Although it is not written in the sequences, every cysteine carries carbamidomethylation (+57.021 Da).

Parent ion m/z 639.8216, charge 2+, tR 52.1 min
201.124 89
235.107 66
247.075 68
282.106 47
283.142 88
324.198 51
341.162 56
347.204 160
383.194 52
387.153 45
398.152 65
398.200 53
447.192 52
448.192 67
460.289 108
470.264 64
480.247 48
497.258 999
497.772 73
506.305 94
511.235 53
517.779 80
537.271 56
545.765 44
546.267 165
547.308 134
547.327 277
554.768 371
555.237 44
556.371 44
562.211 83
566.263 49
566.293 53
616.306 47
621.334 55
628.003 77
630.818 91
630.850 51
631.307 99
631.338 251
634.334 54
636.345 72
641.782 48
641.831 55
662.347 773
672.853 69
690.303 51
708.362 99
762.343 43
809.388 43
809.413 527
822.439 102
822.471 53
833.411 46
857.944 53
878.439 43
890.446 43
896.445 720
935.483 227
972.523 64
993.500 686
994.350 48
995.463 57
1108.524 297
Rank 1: GIDPSFDSLATR (0.99)
Error: +2.7 ppm
Matched intensity: 62%
Backbone bonds with an ion: 8 of 11
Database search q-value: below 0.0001
Precursor neutral mass: 1277.629 Da
Peak annotations: 497.258: y9++; 662.347: y6; 896.445: y8; 993.500: y9; 809.413: y7; 554.768: y10++; 1108.524: y10; 547.327: y5; 347.204: y3; 460.289: y4; 631.307: precursor-NH3++; 630.818: precursor-H2O++; 201.124: int(SL); 235.107: int(SF); 383.194: b4; 545.765: y10-H2O++; 878.439: y8-H2O

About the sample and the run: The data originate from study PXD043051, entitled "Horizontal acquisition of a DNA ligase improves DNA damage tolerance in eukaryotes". Sample organism: Adineta vaga. Conditions of this sample: material: whole animal soluble protein extract. Cleavage enzyme: trypsin. MS/MS acquired on timsTOF Pro.